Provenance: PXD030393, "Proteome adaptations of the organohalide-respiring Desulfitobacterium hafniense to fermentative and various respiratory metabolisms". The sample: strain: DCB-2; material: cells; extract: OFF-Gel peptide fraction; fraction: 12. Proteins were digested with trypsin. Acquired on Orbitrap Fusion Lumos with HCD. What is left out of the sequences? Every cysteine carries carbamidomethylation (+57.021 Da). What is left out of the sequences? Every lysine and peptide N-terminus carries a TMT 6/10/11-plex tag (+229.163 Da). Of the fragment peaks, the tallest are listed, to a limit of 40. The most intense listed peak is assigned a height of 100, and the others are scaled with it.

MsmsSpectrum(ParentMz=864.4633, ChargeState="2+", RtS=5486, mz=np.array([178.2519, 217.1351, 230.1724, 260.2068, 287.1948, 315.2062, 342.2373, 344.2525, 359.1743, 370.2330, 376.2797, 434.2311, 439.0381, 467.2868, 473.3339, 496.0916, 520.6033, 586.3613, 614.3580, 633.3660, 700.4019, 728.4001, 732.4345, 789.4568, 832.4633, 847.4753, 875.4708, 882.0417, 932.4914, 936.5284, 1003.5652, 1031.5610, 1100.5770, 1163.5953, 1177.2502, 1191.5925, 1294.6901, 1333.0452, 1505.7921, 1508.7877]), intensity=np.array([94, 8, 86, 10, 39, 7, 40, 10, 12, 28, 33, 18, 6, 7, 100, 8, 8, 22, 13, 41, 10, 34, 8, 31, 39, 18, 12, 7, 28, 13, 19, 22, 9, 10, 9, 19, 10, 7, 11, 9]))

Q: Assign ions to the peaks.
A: 376.2797 y1, 473.3339 y2, 633.3660 y3, 732.4345 y4, 789.4568 y5, 936.5284 y6, 1294.6901 y9, 287.1948 b1, 434.2311 b2, 370.2330 b2-CH4SO, 467.2868 b3-CH4SO, 614.3580 b4-CH4SO, 728.4001 b5-CH4SO, 875.4708 b6-CH4SO, 932.4914 b7-CH4SO, 1031.5610 b8-CH4SO, 1191.5925 b9-CH4SO, 832.4633 p-CH4SO²⁺, 359.1743 internal-PFN, 230.1724 whole tag

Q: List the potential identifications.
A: GM[Oxidation]PFNFGVCPK
Confidence: 99%